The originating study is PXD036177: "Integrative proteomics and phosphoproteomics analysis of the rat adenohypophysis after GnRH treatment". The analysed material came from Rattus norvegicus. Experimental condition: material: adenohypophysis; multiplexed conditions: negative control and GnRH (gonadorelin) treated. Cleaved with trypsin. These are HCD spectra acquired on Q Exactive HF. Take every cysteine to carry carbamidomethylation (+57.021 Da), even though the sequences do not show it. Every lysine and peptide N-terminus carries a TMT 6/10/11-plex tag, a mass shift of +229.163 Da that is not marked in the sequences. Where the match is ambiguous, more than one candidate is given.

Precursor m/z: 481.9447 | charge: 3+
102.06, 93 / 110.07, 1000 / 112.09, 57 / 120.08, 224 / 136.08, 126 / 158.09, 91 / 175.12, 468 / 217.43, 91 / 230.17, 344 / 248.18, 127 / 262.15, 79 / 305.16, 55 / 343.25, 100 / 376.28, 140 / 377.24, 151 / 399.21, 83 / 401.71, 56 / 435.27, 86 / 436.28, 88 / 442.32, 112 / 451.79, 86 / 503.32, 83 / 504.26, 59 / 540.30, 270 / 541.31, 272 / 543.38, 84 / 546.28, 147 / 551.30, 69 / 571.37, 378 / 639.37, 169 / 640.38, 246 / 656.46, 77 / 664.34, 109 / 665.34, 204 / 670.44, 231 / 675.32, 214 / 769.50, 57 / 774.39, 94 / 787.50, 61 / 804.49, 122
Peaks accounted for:
* 110.07 = H immonium
* 175.12 = y1
* 571.37 = b3
* 230.17 = intact tag
* 670.44 = b4
* 120.08 = F immonium
* 675.32 = y5
* 546.28 = y4
* 442.32 = b2
* 343.25 = b1
* 774.39 = y6
* 102.06 = E immonium
* 158.09 = y1-NH3
* 399.21 = y3
* 262.15 = y2
* 112.09 = R-NH3 immonium
* 769.50 = b5
Hits:
1. LVEVVEFHSR | 99%
Modified residues: only the fixed ones
Theoretical neutral mass: 1442.8085 Da
Precursor error: +2.6 ppm
Backbone bonds with an ion: 9 of 9
Source protein: 40S small subunit processome assembly factor 1 (Fsaf1, Q3KRF3)
Species: Rattus norvegicus
Order not shown by the fragments: none